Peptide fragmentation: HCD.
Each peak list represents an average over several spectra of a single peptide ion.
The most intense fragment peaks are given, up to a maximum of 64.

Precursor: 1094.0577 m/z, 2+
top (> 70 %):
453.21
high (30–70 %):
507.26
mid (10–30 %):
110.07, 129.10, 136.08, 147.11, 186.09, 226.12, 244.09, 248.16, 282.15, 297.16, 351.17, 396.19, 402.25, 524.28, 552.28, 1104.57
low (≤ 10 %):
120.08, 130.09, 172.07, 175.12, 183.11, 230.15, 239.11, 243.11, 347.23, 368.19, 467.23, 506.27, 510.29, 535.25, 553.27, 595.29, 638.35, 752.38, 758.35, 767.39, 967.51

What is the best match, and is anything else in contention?
Q[-17.0265]VANGVVDAFVHTVEQYVTK
How sure: 99%
Other contenders: none found

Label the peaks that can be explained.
{"147.11": "y1", "248.16": "y2", "347.23": "y3", "510.29": "y4", "638.35": "y5", "767.39": "y6", "967.51": "y8", "1104.57": "y9", "282.15": "b3", "396.19": "b4", "453.21": "b5", "552.28": "b6", "129.10": "y1-H2O", "130.09": "y1-NH3", "230.15": "y2-H2O", "535.25": "b6-NH3", "183.11": "a2", "368.19": "a4", "524.28": "a6", "172.07": "NG internal", "186.09": "AN internal", "239.11": "HT internal", "243.11": "ANG internal", "467.23": "HTVE internal", "110.07": "immonium H", "120.08": "immonium F", "136.08": "immonium Y", "553.27": "b6 M+1"}